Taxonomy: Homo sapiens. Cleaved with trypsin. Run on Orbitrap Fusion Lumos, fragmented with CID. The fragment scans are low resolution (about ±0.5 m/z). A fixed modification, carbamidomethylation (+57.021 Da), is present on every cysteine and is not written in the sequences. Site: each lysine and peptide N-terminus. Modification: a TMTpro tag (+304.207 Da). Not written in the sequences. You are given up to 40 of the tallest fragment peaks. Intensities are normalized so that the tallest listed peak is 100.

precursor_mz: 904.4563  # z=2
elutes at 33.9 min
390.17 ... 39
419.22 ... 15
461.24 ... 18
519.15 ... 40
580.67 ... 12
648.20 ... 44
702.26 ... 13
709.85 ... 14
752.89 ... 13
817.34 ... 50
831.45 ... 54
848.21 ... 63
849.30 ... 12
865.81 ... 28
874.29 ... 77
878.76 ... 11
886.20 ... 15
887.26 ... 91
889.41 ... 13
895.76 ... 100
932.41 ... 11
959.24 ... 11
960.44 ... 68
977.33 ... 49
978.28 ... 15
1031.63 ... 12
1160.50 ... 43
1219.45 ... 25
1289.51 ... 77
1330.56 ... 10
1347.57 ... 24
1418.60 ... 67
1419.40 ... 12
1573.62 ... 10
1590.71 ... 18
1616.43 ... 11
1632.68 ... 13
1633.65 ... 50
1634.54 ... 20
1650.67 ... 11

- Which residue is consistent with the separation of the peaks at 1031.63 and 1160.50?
  The residue matching the gap of 128.87 is glutamate (E), residue mass 129.04.

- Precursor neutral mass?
  1806.898 Da, which is the difference m/z − 1.00728 multiplied by 2.

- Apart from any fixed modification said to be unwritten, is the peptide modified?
  No modification to report.

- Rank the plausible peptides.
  {"RQLEEAEEESQR": "secure, 99%"}

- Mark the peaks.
  895.76 = precursor-H2O 2+, 1289.51 = b8, 960.44 = b5, 1418.60 = b9, 848.21 = y7, 831.45 = b4, 817.34 = b11 2+, 1633.65 = b11, 977.33 = y8, 648.20 = y5, 1160.50 = b7, 519.15 = y4, 390.17 = y3, 1219.45 = y10, 1347.57 = y11, 1634.54 = b11 13C, 461.24 = b1, 978.28 = y8 13C, 709.85 = b9 2+, 702.26 = b3, 1419.40 = b9 13C, 580.67 = b7 2+, 1031.63 = b6, 849.30 = y7 13C, 959.24 = y8-H2O, 932.41 = a5, 1330.56 = y11-NH3

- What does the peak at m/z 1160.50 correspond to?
  m/z: 1160.50 | Ion: b7 | Description: the first 7 residues (RQLEEAE), charge 1+

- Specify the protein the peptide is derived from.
  Myosin-11 (MYH11, P35749), residues 1884 to 1895.

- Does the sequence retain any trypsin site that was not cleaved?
  Yes; the enzyme missed 1, after R1.